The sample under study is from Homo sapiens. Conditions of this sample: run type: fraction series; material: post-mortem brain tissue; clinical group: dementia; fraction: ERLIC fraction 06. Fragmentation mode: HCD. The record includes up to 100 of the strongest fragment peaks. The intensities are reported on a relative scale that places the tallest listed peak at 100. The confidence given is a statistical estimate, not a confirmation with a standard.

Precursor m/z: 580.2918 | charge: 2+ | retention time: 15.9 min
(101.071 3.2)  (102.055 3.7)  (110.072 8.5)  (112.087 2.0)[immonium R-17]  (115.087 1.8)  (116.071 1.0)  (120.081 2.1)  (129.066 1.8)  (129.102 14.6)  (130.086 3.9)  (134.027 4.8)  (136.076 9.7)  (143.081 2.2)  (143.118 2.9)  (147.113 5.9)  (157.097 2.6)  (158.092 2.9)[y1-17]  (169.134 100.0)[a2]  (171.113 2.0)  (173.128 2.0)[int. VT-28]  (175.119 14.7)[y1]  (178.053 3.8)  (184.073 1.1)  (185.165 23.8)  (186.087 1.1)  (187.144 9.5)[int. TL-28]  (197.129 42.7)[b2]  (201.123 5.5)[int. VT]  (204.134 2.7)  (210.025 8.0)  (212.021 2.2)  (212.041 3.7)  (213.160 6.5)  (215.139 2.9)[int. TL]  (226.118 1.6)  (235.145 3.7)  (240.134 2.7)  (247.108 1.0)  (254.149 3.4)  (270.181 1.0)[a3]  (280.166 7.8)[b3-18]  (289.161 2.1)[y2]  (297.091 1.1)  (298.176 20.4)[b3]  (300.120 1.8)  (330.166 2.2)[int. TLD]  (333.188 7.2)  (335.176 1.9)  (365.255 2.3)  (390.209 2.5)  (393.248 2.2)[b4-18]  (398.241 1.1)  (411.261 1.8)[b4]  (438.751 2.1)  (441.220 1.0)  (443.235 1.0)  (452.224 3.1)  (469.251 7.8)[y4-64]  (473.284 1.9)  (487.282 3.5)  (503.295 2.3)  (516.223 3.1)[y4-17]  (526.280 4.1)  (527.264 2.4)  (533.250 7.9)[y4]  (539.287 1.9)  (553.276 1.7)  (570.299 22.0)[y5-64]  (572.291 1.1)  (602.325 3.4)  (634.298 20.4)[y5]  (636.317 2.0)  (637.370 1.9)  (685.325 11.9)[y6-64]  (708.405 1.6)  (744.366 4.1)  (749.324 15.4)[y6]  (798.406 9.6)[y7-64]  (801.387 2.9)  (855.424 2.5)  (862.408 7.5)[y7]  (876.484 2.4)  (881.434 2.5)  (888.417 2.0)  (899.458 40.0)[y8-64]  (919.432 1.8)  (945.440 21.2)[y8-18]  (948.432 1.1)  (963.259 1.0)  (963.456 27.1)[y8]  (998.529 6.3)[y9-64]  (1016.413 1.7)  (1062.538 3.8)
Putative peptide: PVTLDTPM(+15.99)NR
How sure: 0.99
Mods: oxidation on M8 | Theoretical neutral mass: 1158.5703 Da | Mass error: -1.1 ppm | Organism: Homo sapiens | Precursor neutral mass: 1158.569 Da